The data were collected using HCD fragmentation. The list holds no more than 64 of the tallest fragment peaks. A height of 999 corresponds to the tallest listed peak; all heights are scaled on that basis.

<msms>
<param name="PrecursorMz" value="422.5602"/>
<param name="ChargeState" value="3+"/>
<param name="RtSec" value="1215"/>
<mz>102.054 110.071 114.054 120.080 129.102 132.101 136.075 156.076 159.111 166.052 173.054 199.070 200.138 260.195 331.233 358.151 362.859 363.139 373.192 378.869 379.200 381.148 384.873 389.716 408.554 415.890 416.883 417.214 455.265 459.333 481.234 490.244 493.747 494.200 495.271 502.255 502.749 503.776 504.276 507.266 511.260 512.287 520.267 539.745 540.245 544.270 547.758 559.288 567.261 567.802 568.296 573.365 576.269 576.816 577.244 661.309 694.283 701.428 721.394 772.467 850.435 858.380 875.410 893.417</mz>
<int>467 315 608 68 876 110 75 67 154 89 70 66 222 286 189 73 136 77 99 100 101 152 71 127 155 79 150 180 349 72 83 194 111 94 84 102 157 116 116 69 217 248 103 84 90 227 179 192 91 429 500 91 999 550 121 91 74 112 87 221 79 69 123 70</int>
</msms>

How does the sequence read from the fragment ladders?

The precursor, m/z 422.5602 with charge state 3+, has neutral mass 1264.659 Da.

Start at 19.018 (water plus a proton) and follow the y series from the C-terminus:
y1 132.101: +113.083 = L/I
y2 260.195: +128.094 = K
y3 331.233: +71.038 = A
y4 459.333: +128.100 = K
y5 573.365: +114.032 = N
y6 701.428: +128.063 = Q
y7 772.467: +71.039 = A
Last y ion to whole peptide (MH+): 493.20 = a gap (residues unknown)

b series, reading in from the N-terminus, initial value a proton (1.007):
b1 114.054: +113.047 = A with the terminal +42.01
b ion 494.200: +380.146 = a gap (residues unknown)

What the steps support is (ac)-A[380.146]AQNKAKL; they leave the rest open. Read L as L or I.

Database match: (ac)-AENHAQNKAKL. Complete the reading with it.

ENH weighs 380.144, for the gap of 380.146.
The whole peptide comes to 1264.652 Da, against 1264.659 measured.

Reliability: probable, 90%
Peaks accounted for: 102.054: Imm-E; 110.071: Imm-H; 114.054: b1; 132.101: y1; 260.195: y2; 331.233: y3; 363.139: int(ENH-H2O); 381.148: int(ENH); 384.873: y10+++; 416.883: p-NH3+++; 417.214: p-NH3+++ iso1; 455.265: y8++; 459.333: y4; 494.200: b4; 503.776: y9-NH3++; 504.276: y9-NH3++ iso1; 512.287: y9++; 567.802: y10-H2O++; 568.296: y10-NH3++; 573.365: y5; 576.816: y10++; 701.428: y6; 772.467: y7